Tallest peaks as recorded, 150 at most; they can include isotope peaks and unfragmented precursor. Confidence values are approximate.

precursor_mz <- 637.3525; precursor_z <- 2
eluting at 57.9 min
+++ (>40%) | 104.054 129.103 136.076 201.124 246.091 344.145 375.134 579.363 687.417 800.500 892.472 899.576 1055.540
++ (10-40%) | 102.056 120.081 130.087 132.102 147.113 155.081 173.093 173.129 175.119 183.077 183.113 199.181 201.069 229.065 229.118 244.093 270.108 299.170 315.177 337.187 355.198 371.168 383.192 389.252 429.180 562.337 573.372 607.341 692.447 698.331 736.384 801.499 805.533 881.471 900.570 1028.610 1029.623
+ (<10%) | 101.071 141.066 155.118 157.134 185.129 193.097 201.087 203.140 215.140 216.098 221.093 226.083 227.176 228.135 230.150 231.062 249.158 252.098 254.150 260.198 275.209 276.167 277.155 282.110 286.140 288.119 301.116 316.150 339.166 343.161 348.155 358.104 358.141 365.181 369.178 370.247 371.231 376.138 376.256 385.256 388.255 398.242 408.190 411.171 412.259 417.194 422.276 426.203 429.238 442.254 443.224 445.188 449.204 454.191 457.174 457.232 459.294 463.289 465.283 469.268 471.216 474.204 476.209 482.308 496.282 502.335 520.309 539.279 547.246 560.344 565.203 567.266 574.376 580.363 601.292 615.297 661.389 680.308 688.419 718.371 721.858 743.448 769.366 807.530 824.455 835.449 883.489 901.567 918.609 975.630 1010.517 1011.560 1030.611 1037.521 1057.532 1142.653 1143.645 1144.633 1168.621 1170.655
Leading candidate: MNEVINAILTR - high
Error: +3.5 ppm; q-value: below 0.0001; Protein match: Nitroreductase domain-containing protein (HMPREF9195_02093, A0AA87NQE8); Position in protein: 1-11; Observed mass: 1272.690 Da; Order not shown by the fragments: none
Peaks accounted for: imm. E 102.056, imm. M 104.054, y1 175.119, b2-17 229.065, b2 246.091, y2 276.167, int INA 299.170, int NEV 343.161, b3-17 358.104, b3 375.134, b3 M+1 376.138, y3 389.252, int VINA 398.242, int INAI 412.259, b4-17 457.174, b4 474.204, y4 502.335, y5 573.372, y5 M+1 574.376, y6 687.417, y6 M+1 688.419, y7 800.500, y7 M+1 801.499, y8 899.576, y9 1028.610, y9 M+1 1029.623, y10 1142.653
Probably co-isolated: LC[Carbamidomethyl]GGGLGTALEGYTTAQLK (3+), giving y1 147.113, y2 260.198, y3 388.255, b5 445.188, y4 459.294, y5 560.344, b7 615.297, y6 661.389, y7 824.455, y8 881.471, y9 1010.517

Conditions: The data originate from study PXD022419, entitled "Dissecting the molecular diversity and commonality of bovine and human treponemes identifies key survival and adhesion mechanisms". The sample: material: cell pellet. The proteins underwent trypsin digestion. Spectra were acquired on Q Exactive.